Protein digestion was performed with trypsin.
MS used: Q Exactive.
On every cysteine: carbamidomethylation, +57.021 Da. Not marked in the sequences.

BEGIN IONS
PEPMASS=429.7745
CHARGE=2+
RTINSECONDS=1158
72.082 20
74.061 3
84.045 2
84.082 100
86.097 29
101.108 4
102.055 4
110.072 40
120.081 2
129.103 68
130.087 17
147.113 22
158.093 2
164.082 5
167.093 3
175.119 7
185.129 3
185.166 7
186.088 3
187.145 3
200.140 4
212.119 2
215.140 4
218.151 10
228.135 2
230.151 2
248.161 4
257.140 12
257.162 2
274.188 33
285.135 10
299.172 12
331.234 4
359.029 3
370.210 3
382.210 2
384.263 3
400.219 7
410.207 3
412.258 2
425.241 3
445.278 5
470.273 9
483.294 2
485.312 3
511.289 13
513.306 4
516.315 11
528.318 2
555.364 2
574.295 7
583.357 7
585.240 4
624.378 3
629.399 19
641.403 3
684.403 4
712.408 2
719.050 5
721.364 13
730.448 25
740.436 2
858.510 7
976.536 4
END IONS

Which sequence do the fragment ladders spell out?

The precursor appears at m/z 429.7745 with charge 2+; its neutral mass is 857.534 Da.

Reading from the C-terminal end, the y series starts at water plus a proton (19.018):
y1 147.113: +128.095 = K
y2 218.151: +71.038 = A
y3 331.234: +113.083 = L/I
y4 445.278: +114.044 = N
y5 516.315: +71.037 = A
y6 629.399: +113.084 = L/I
y7 730.448: +101.049 = T
Interval from the last y ion to the full peptide (MH+): 128.09 = K

b ladder (N-terminus first), start = proton (1.007):
b2 230.151: +229.144 = a gap consistent with K + T
b(n) 528.318: +298.167 = unidentified residues
b(n) 641.403: +113.085 = L/I
Delta mass, final b ion to full peptide (MH+ minus water): 199.13 = a gap consistent with A + K

Answer: the peptide is KTLANIAK, with calculated mass 857.533 Da. Note that the steps do not separate L from I.

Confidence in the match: very strong, 99%
Assignments: 147.113 [y1]; 218.151 [y2]; 331.234 [y3]; 445.278 [y4]; 516.315 [y5]; 629.399 [y6]; 730.448 [y7]; 230.151 [b2]; 528.318 [b5]; 641.403 [b6]; 129.103 [y1-H2O]; 130.087 [y1-NH3]; 200.140 [y2-H2O]; 511.289 [b5-NH3]; 624.378 [b6-NH3]; 101.108 [a1]; 299.172 [internal-LAN]; 370.210 [internal-ANIA]; 400.219 [internal-TLAN]; 412.258 [internal-LANI]; 74.061 [immonium T]; 84.082 [immonium K-NH3]; 86.097 [immonium L/I]